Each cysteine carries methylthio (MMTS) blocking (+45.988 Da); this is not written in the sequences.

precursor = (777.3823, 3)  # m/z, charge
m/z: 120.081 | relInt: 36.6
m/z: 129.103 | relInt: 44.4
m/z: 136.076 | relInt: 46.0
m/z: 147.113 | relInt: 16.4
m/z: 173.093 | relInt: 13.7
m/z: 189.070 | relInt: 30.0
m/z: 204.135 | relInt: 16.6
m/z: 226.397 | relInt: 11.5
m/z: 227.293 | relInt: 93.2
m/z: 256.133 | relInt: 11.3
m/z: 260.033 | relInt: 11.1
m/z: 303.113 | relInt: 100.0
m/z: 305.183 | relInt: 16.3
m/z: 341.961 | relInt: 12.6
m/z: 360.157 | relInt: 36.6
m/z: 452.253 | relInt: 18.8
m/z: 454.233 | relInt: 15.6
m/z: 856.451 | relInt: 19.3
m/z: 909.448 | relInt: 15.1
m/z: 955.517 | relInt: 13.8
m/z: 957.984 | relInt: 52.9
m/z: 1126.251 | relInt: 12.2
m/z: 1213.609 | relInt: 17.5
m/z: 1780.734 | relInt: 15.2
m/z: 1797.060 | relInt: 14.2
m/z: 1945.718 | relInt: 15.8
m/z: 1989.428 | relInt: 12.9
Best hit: MGNLPFDVKDEEVYQLFTGK
Reliability: high, 99%
Close rivals: none
Molecular formula: C106H160N24O33S | Bond coverage: 11 of 19 | Measured neutral mass: 2329.125 Da | Specificity: one end was not made by the enzyme | Order taken from the database: M1-G2, F6-D10, Y14-L16
Interpreted peaks: 303.113 = b3; 957.984 = y16^2; 136.076 = imm Y; 129.103 = y1-H2O; 120.081 = imm F; 360.157 = internal PFD; 189.070 = b2; 856.451 = y7; 452.253 = y4; 1213.609 = y10; 204.135 = y2; 147.113 = y1; 305.183 = y3; 909.448 = y15^2; 955.517 = y8

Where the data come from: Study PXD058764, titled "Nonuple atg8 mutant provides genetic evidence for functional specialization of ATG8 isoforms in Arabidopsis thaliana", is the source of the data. The sample derives from Arabidopsis thaliana. Recorded for this sample: strain: Col-0; material: seedlings, 7-day-old; extract: streptavidin pull-down of biotinylated proteins, on-bead trypsin digest. Protease used: trypsin. Fragment spectra were generated by HCD and measured on Orbitrap Exploris 480.